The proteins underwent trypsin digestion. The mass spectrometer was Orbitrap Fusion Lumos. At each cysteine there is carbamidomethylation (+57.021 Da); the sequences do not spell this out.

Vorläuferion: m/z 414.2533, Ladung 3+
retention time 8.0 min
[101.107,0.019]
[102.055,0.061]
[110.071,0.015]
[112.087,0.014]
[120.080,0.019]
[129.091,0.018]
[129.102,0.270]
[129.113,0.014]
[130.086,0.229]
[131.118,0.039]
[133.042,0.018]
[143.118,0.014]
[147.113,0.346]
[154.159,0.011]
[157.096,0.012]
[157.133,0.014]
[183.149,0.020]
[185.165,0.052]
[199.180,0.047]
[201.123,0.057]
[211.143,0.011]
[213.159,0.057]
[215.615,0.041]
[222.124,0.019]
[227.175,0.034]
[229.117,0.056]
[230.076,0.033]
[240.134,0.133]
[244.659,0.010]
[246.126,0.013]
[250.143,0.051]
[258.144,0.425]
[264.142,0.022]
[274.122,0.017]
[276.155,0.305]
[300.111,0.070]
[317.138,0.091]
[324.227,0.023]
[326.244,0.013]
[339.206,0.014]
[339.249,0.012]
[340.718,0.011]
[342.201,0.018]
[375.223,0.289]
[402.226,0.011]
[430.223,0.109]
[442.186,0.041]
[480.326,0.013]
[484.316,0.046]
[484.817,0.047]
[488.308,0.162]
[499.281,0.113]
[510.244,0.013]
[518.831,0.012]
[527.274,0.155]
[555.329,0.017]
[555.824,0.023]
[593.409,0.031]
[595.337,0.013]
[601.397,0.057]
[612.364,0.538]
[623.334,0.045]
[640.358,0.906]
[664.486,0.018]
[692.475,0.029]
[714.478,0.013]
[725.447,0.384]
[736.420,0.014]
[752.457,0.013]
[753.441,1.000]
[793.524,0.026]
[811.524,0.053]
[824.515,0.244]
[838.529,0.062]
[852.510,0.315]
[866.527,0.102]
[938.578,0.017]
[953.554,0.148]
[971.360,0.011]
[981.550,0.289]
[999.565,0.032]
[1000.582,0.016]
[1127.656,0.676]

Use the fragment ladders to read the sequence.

The neutral mass of the precursor (m/z 414.2533, 3+) is 1239.738 Da.

y ladder, read from the C-terminal end, beginning with water plus a proton (19.018):
y1 147.113: +128.095 = K
y2 276.155: +129.042 = E
y3 375.223: +99.068 = V
y4 488.308: +113.085 = L/I
y5 601.397: +113.089 = L/I
y6 714.478: +113.081 = L/I
y7 811.524: +97.046 = P
y9 1127.656: +316.132 = a gap (could be C(+57.02) + R, in either order)
Spacing between the final y ion and MH+: 113.09 = L/I

b ladder from the N-terminus, baseline proton = 1.007:
b2 274.122: +273.115 = a gap (could be C(+57.02) + L/I, or S + W, in either order)
b3 430.223: +156.101 = R
b4 527.274: +97.051 = P
b5 640.358: +113.084 = L/I
b6 753.441: +113.083 = L/I
b7 866.527: +113.086 = L/I
MH+ minus water minus the last b ion: 356.21 = an open gap

From b 274.122, y 1127.656 and the neutral mass: 160.03 = C(+57.02)

Spectrum assigned to ICRPLLIVEK (calc. 1239.737 Da). Telling L from I takes more than these masses.

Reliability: high, 99%
Identified fragments:
101.107 → imm(K)
102.055 → imm(E)
112.087 → imm(R-NH3)
129.102 → y1-H2O
129.113 → imm(R)
130.086 → y1-NH3
133.042 → imm(C(cam))
147.113 → y1
183.149 → int PL-CO
185.165 → int IV-CO
199.180 → int LL-CO
201.123 → int VE-CO
211.143 → int PL
213.159 → int IV
215.615 → b3²⁺
227.175 → int LL
229.117 → int VE
244.659 → y4²⁺
246.126 → a2
258.144 → y2-H2O
264.142 → b4²⁺
274.122 → b2
276.155 → y2
317.138 → int CR
324.227 → int PLL
326.244 → int LIV
342.201 → int IVE
375.223 → y3
402.226 → a3
430.223 → b3
480.326 → int RPLL
484.316 → y8²⁺
484.817 → y8²⁺ 13C
488.308 → y4
499.281 → a4
510.244 → b4-NH3
527.274 → b4
555.329 → y9-H2O²⁺
555.824 → y9-NH3²⁺
601.397 → y5
612.364 → a5
623.334 → b5-NH3
640.358 → b5
714.478 → y6
725.447 → a6
736.420 → b6-NH3
753.441 → b6
793.524 → y7-H2O
811.524 → y7
838.529 → a7
866.527 → b7
1127.656 → y9